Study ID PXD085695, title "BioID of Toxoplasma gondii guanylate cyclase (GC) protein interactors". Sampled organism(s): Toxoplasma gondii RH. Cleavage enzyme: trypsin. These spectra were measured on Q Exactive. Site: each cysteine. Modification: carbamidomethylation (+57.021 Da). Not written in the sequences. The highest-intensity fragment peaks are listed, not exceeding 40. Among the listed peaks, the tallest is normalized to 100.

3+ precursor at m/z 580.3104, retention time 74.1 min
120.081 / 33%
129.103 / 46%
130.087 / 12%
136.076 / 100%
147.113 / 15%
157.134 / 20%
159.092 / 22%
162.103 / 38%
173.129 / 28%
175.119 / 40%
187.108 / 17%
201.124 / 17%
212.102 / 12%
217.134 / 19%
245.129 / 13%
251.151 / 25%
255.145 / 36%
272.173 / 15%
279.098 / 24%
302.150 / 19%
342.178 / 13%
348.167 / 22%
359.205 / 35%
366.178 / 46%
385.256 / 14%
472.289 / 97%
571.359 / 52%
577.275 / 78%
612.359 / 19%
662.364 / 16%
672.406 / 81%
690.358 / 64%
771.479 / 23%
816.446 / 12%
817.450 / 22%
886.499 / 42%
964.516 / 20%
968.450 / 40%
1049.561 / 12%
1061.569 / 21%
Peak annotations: 136.076 [imm(Y)], 472.289 [y4], 672.406 [y6], 577.275 [b5], 690.358 [b6], 571.359 [y5], 366.178 [b3], 886.499 [y8], 175.119 [y1], 968.450 [b8], 255.145 [y2-NH3], 359.205 [y3], 173.129 [VT-CO internal], 251.151 [b2], 279.098 [YD internal], 771.479 [y7], 348.167 [b3-H2O], 201.124 [VT internal], 662.364 [a6], 272.173 [y2], 342.178 [y3-NH3], 212.102 [PN internal], 1049.561 [y9]
Candidates:
- HLDPNIYDVTVISPR 99%
Modified residues: none
Elemental formula: C78H123N21O24
Calculated mass: 1737.9050 Da
Precursor error: +2.5 ppm
Share of listed intensity explained: 72%
Source protein: NADH:ubiquinone reductase (non-electrogenic) (BN1205_082690, B9PTW2)
Species: Toxoplasma gondii
Residues the ladder does not order: H1-L2, P4-N5